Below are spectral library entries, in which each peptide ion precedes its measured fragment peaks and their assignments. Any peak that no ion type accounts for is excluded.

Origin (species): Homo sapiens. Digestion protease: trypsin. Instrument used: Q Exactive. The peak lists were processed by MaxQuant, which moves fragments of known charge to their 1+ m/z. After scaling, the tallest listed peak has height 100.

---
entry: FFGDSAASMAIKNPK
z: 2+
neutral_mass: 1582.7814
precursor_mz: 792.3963
mzs: [1583.7865,1289.6510,1436.7188,888.4971,486.3032,267.1479,959.5314,1117.6047,467.1907,801.4628,358.2072,295.1432,625.2625,599.3867,1030.5720,597.2670,696.2992,352.1656,1232.6250,320.1232,244.1635,554.2255,607.2533,536.2090,407.1559,1419.7061,526.2268,469.2756,668.3046,1271.6381]
intensities: [100.0,22.3,13.8,10.5,9.4,9.1,6.9,5.9,5.3,5.2,4.8,4.5,4.4,3.7,3.1,3.0,2.8,2.8,2.6,2.6,2.3,2.3,1.9,1.5,1.5,1.4,1.4,1.3,1.1,1.0]
label: ["prec","y13","y14","y8","y4","a2","y9","y11","b4","y7","y3","b2","b6","y5","y10","a6","b7","b3","y12","FGD internal","y2","b5","b6-H2O","b5-H2O","FGDS internal","y14-NH3","a5","y4-NH3","a7","y13-H2O"]
Confidence: almost certain, 99%